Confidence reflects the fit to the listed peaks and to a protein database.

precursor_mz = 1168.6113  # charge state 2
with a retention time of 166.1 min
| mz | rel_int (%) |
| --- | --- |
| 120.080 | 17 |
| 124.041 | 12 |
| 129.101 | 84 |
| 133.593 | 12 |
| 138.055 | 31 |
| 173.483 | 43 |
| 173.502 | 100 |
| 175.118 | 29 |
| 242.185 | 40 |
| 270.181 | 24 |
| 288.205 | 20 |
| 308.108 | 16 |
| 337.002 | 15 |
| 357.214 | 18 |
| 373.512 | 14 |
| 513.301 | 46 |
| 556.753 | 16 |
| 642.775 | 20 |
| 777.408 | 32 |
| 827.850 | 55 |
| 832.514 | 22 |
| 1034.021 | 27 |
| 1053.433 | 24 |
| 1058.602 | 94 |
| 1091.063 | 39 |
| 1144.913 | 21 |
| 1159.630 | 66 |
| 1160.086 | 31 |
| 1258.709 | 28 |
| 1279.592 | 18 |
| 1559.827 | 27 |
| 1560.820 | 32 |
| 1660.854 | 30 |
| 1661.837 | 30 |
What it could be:
1) GVLKDYTGEDVTPENFLAVLR - high
Monoisotopic mass: 2335.2060 Da
Matched intensity: 59%
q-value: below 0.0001
Protein: Legumain (Lgmn, O89017)
Residues: 100-120
Protein's organism: Mus musculus
Annotation:
y9 1058.602
a2 129.101
y10 1159.630
b5 513.301
a3 242.185
b7 777.408
y14 isotope 1560.820
precursor-NH3 2+ 1160.086
y15 1660.854
y1 175.118
y11 1258.709
y14 1559.827
y18 2+ 1034.021
b3 270.181
y7 832.514
y2 288.205
LKD internal 357.214
imm. F 120.080

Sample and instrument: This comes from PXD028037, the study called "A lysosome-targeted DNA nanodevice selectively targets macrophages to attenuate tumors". Biological source: Mus musculus. Protein cleavage by trypsin. Instrument: Orbitrap Fusion Lumos (fragmentation by HCD).